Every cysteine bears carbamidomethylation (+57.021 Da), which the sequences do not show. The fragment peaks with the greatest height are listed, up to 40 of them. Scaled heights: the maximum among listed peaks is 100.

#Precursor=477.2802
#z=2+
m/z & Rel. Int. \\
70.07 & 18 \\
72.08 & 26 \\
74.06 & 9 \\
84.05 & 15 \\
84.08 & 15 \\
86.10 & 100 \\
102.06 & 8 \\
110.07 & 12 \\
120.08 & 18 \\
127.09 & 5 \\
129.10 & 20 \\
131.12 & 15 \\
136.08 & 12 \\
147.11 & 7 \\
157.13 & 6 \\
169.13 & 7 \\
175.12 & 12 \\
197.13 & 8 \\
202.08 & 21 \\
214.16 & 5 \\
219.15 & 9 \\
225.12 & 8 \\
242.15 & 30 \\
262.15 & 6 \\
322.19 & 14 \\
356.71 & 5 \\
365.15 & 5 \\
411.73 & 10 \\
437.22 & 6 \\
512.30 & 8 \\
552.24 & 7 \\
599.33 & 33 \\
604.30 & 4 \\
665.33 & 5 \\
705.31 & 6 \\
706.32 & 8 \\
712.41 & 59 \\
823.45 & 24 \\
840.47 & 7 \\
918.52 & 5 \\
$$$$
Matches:
#1 IQISHISR | 99%
Mods: none
Formula: C41H72N14O12
Precursor error: +0.5 ppm
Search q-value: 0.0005
Order not shown by the fragments: H5-I6
What each peak is: 84.05 imm. Q-NH3 | 86.10 imm. L/I | 110.07 imm. H | 175.12 y1 | 214.16 a2 | 225.12 b2-NH3 | 242.15 b2 | 262.15 y2 | 356.71 y6^2 | 411.73 y7-H2O^2 | 512.30 y4 | 599.33 y5 | 712.41 y6 | 823.45 y7-NH3 | 840.47 y7

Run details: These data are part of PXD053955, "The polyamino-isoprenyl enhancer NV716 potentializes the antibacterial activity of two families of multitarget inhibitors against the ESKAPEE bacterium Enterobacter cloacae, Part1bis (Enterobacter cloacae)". Organism(s): Enterobacter cloacae. Sample details: strain: ATCC 23355; material: cell lysate; extract: streptavidin enrichment of click-labelled proteins. The proteins had been digested by trypsin. Note that the instrument was Q Exactive Plus. These are deconvoluted peaks, so an ion of higher charge, the precursor included, can appear at its 1+ m/z.